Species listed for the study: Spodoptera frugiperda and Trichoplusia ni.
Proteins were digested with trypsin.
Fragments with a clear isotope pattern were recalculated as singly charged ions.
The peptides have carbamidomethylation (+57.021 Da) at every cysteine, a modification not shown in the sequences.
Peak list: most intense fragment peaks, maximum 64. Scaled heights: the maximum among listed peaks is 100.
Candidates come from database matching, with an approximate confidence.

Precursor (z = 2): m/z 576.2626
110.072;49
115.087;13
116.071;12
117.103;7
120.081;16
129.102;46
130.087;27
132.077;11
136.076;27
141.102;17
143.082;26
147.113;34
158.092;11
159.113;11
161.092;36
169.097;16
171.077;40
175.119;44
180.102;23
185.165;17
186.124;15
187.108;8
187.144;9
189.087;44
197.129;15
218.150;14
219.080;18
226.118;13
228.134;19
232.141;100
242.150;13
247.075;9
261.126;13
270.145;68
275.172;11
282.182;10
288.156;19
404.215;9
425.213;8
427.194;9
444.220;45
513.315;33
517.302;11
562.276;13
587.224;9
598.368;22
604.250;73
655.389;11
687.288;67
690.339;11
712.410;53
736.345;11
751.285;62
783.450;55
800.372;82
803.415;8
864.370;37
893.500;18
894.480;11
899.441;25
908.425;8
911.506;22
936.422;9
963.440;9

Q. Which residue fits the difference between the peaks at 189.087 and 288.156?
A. Gap 99.069: valine (V), residue mass 99.068.

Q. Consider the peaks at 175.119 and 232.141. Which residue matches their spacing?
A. The residue matching the gap of 57.022 is glycine (G), residue mass 57.021.

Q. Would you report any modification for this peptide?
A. Yes; oxidation on M5.

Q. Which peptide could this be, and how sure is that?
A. TSVLM(+15.99)CPDGR
Confidence: 0.99

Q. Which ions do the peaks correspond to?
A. 158.092 -> y1-NH3; 161.092 -> a2; 171.077 -> b2-H2O; 175.119 -> y1; 189.087 -> b2; 232.141 -> y2; 270.145 -> b3-H2O; 288.156 -> b3; 427.194 -> y4-NH3; 444.220 -> y4; 587.224 -> y5-NH3; 604.250 -> y5; 687.288 -> y6-CH4SO; 751.285 -> y6; 800.372 -> y7-CH4SO; 864.370 -> y7; 899.441 -> y8-CH4SO; 963.440 -> y8

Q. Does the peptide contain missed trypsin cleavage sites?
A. None were missed.

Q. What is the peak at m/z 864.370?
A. The ion y7 gives the peak at m/z 864.370; it corresponds to the last 7 residues (LMCPDGR), charge 1+.